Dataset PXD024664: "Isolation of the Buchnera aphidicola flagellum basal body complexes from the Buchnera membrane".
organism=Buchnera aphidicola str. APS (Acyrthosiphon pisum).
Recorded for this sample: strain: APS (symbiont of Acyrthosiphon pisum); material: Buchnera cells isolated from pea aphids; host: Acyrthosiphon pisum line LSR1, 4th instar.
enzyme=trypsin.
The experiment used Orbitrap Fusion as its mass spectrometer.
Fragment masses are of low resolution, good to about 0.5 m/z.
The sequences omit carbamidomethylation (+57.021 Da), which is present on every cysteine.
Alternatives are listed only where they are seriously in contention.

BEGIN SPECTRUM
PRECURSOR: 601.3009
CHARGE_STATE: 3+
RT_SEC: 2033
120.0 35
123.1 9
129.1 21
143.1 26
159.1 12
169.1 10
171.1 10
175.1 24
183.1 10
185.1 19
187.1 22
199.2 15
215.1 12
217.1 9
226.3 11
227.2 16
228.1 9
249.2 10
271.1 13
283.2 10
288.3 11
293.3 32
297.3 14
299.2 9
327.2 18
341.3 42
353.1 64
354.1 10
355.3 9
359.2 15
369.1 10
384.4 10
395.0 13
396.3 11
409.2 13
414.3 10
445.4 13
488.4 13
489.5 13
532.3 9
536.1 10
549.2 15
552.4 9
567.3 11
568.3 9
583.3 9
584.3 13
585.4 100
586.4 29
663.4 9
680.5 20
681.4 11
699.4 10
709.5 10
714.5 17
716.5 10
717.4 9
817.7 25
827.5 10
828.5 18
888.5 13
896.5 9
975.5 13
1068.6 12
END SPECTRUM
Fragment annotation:
ion	m/z
imm(F)	120.0
y1	175.1
y2	288.3
y5++	293.3
y3	359.2
b7++	414.3
y4 or y9++	488.4
b5-H2O	549.2
b5	567.3
y5	585.4
y5 iso1	586.4
b6-NH3	663.4
b6	680.5
b6 iso1	681.4
y6-NH3	699.4
y6	716.5
y7	817.7
b7	827.5
y8	888.5
y9	975.5
Rank 1: EHQTALFSATMPEAIR, very strong, 99%
Mass error: -1.1 ppm
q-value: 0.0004
Observed mass: 1800.881 Da
Order not shown by the fragments: E1-A5, P12-E13